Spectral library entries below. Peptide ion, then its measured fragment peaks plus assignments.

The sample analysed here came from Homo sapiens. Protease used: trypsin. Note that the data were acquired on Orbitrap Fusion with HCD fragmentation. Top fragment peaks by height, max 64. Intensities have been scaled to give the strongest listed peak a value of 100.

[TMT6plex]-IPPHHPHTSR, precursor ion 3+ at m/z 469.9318
138.066, 6.9
158.092, 9.3 <y1-NH3>
166.061, 11.7
175.119, 29.5 <y1>
206.659, 3.5
207.124, 13.5 <int. PH-CO>
220.658, 16.4
221.103, 4.4 <int. HT-H2O>
226.253, 4.0
226.283, 10.9
229.164, 2.9
230.170, 61.3 <tag ion>
235.119, 43.7 <int. PH>
239.113, 7.8 <int. HT>
241.626, 4.8 <y4-H2O^2>
247.129, 3.0
247.197, 3.6
248.181, 20.5
250.633, 11.8 <y4^2>
252.147, 4.3
262.148, 3.6 <y2>
272.194, 6.7
273.175, 3.2
290.153, 7.1 <y5-H2O^2>
299.160, 13.2 <y5^2>
304.178, 14.4
315.258, 17.0 <a1>
323.716, 3.6
332.171, 16.6 <int. PPH>
337.712, 3.6 <b4^2>
343.254, 76.8 <b1>
354.168, 4.2
358.682, 10.3 <y6-H2O^2>
363.199, 15.2 <y3>
367.691, 4.4 <y6^2>
376.277, 7.3
392.248, 4.8
394.709, 3.2
437.235, 16.6
440.232, 4.3
440.306, 14.4 <b2>
441.229, 4.7
463.307, 3.1
465.218, 3.4
483.231, 6.4 <y4-NH3>
500.254, 22.3 <y4>
501.263, 4.0
509.372, 4.0
531.286, 5.5
533.269, 5.2 <y9^2>
553.286, 3.9
567.300, 3.4
579.294, 5.3 <y5-H2O>
580.284, 12.2 <y5-NH3>
597.310, 100.0 <y5>
603.297, 9.5
624.306, 6.2
645.302, 6.8
646.421, 14.3 <a4>
674.420, 35.9 <b4>
717.352, 3.2
734.368, 9.0 <y6>
871.434, 3.0 <y7>
968.487, 3.0 <y8>
Confidence in the match: secure

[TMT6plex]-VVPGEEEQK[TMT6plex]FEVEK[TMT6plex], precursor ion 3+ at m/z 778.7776
120.080, 10.5 <imm F>
136.075, 4.9
173.149, 7.6
175.118, 8.1
175.157, 5.5
188.159, 5.5
226.282, 5.1
230.170, 100.0 <tag ion>
248.180, 5.7
271.103, 5.3
301.243, 32.6 <a1>
303.178, 3.5
328.255, 5.5
329.238, 77.2 <b1>
376.275, 21.5 <y1>
400.311, 11.9 <a2>
428.306, 56.6 <b2>
473.312, 4.9
505.317, 11.8 <y2>
604.385, 12.5 <y3>
619.381, 4.4 <y6^2>
621.333, 4.7
674.366, 3.5
683.413, 8.2 <y7^2>
711.422, 4.4 <b5>
713.914, 4.1
727.926, 6.9
733.425, 9.5 <y4>
745.400, 5.1
747.932, 7.2 <y8^2>
748.423, 4.6
749.398, 3.7
792.459, 10.6
812.457, 6.7 <y9^2>
832.405, 3.6
840.467, 4.0 <b6>
865.973, 7.7 <b11^2>
876.450, 4.2
878.442, 5.2
880.497, 13.8 <y5>
905.482, 5.7 <y11^2>
929.471, 7.7
945.012, 4.3 <y12-H2O^2>
945.476, 4.2
954.011, 54.1 <y12^2>
969.511, 4.4 <b7>
1003.545, 11.3 <y13^2>
1007.487, 5.6
1027.525, 4.7
1053.078, 4.4
1080.600, 5.0
1081.605, 5.8
1088.624, 4.4
1089.107, 16.5
1303.638, 5.3
1399.681, 4.3
1401.662, 3.6
1402.698, 5.7
1749.907, 10.0
1750.897, 14.7
1851.951, 3.7
2020.026, 3.8
2022.020, 3.7
2026.091, 4.2
Confidence in the match: secure

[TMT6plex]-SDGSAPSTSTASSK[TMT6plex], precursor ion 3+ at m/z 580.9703
139.087, 3.5
143.081, 2.5
145.096, 5.4 <int. TA-CO>
157.096, 6.1 <int. PS-CO>
161.092, 3.3 <int. ST-CO>
167.081, 12.5 <int. PS-H2O>
171.076, 9.6 <int. ST-H2O>
173.092, 2.9 <int. TA>
175.118, 3.8
185.091, 8.0 <int. PS>
189.087, 2.9 <int. ST>
196.108, 2.9
224.103, 2.9
226.258, 5.4
226.290, 2.2
230.169, 24.0 <tag ion>
240.133, 2.6
242.113, 3.1
248.181, 4.4
250.117, 6.4
254.113, 2.2
268.129, 10.9 <int. PST-H2O>
286.137, 2.2 <int. PST>
315.158, 3.8
317.203, 2.2 <b1>
337.149, 4.2
372.691, 2.3
376.274, 23.4 <y1>
407.201, 3.2
432.228, 6.2 <b2>
438.198, 3.3
445.295, 2.7 <y2-H2O>
463.306, 25.2 <y2>
489.249, 4.5 <b3>
532.327, 3.6 <y3-H2O>
548.285, 7.8 <a4>
549.322, 2.6
550.338, 55.1 <y3>
558.268, 8.9 <b4-H2O>
576.280, 30.7 <b4>
603.364, 4.0 <y4-H2O>
619.322, 27.0 <a5>
621.375, 26.3 <y4>
629.307, 8.3 <b5-H2O>
646.313, 4.0
647.317, 100.0 <b5>
704.417, 2.1 <y5-H2O>
722.423, 12.3 <y5>
723.110, 2.7
773.435, 7.6
803.398, 4.3
809.456, 6.3 <y6>
813.392, 12.8 <b7-H2O>
831.404, 12.8 <b7>
914.438, 4.7 <b8-H2O>
932.444, 4.7 <b8>
961.514, 2.2
1001.468, 5.2 <b9-H2O>
1002.496, 2.5
1003.546, 3.3
1004.565, 2.4
1005.561, 3.4
1006.531, 2.9
1007.531, 3.4
Confidence in the match: secure

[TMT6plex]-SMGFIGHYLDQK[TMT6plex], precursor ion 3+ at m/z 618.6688
120.080, 16.8 <imm F>
136.075, 21.5 <imm Y>
150.065, 3.0
167.092, 26.3 <int. GH-CO>
173.149, 4.4
175.116, 4.1
195.087, 13.0 <int. GH>
226.270, 30.8
230.170, 60.5 <tag ion>
248.180, 16.4
273.134, 9.2 <int. HY-CO>
301.128, 6.6 <int. HY>
301.205, 3.3
315.258, 4.4
317.201, 7.4 <b1>
330.277, 3.1
343.253, 6.1
345.199, 4.7
358.148, 5.1 <int. GHY>
362.744, 5.8
376.274, 36.6 <y1>
434.278, 6.4
448.240, 9.7 <b2>
466.253, 19.8
480.250, 16.8 <b7^2>
487.308, 12.8 <y2-NH3>
490.314, 4.7
504.332, 49.1 <y2>
505.262, 25.3 <b3>
516.782, 6.0 <y6^2>
547.776, 4.1
561.354, 4.5
562.362, 4.8
603.397, 3.4
610.375, 3.7
624.339, 27.0 <a4>
648.389, 8.9
649.392, 11.3
651.324, 5.6
652.330, 71.0 <b4>
732.442, 38.2 <y4>
737.423, 8.1 <a5>
765.415, 32.3 <b5>
807.459, 5.5
821.437, 6.6
822.437, 100.0 <b6>
871.742, 3.7
895.510, 31.7 <y5>
897.480, 3.9
959.501, 4.5 <b7>
1089.595, 5.9 <y7>
1601.885, 4.4
Confidence in the match: secure

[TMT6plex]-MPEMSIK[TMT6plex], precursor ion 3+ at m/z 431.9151
120.080, 3.7
123.198, 2.6
123.716, 2.4
136.075, 21.8
167.110, 2.8
167.890, 2.6
173.128, 12.0
181.108, 5.3
202.185, 2.9
218.866, 3.3
223.155, 3.4
226.262, 25.7
226.293, 4.8
230.170, 39.2 <tag ion>
248.183, 4.6
251.150, 4.8
273.212, 10.2
313.712, 8.3
327.212, 16.6
333.215, 7.8 <a1>
343.252, 5.3
361.209, 45.4 <b1>
363.204, 14.3
375.271, 5.2
376.274, 98.1 <y1>
403.885, 5.7
422.740, 3.1
436.732, 6.2
447.615, 2.8
458.263, 32.3 <b2>
458.758, 6.3
485.248, 5.4
489.358, 48.9 <y2>
493.752, 6.1
494.251, 100.0
514.216, 3.1
543.362, 3.8
550.792, 6.4
559.308, 17.5 <a3>
571.363, 3.3
576.388, 22.6 <y3>
577.400, 3.5
587.304, 51.1 <b3>
605.328, 3.9
646.289, 3.2
699.416, 4.5
718.339, 10.1 <b4>
719.354, 3.1
755.046, 3.0
787.355, 6.5
987.498, 5.6
Confidence in the match: secure